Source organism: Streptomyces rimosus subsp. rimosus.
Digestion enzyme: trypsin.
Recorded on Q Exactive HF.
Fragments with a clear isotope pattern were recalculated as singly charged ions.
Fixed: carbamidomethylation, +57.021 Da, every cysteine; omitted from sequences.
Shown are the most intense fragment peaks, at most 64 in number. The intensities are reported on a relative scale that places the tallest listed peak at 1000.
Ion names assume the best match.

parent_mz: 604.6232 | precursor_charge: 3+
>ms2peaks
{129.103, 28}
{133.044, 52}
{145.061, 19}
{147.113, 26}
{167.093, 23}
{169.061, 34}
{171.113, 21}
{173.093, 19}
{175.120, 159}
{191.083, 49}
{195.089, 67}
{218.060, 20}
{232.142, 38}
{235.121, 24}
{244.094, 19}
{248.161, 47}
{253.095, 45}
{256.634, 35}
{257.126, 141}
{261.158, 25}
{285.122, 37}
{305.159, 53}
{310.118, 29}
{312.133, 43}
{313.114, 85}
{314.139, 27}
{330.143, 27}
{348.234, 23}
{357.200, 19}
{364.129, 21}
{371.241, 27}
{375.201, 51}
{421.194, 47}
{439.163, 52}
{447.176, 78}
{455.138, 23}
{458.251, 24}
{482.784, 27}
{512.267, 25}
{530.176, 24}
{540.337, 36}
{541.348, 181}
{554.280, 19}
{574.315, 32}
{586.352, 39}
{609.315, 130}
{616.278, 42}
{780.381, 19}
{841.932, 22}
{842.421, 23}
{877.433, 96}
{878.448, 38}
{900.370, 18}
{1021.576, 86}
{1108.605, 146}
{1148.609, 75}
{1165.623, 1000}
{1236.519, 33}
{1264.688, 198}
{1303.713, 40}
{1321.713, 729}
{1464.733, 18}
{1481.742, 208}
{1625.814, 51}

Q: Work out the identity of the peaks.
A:
y1+ +R 175.120
y3+ +PV 371.241
y9++ 482.784
y10+ +G 1021.576
y11+ +S 1108.605
y12+ +G 1165.623
y13+ +V 1264.688
y14+ +G 1321.713
y15+ +C 1481.742
y17+ +GS 1625.814
b3+ +EGG 244.094
y12-NH3+ 1148.609
y12-H2O++ 574.315
y14-H2O+ 1303.713
y15-NH3+ 1464.733
b2-H2O+ 169.061
b4-H2O+ 313.114
b6-H2O+ 530.176
internal GS 145.061
internal TA 173.093
internal CG 218.060
imm(C(cam)) 133.044

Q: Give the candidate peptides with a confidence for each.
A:
1. EGGSCGVGSGGTAAHRPVR: confident

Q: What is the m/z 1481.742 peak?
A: What appears at m/z 1481.742 is y15+, namely the last 15 residues (CGVGSGGTAAHRPVR), charge 1+.

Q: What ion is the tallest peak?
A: The identity of the m/z 1165.623 peak is y12+: the last 12 residues (GSGGTAAHRPVR), charge 1+.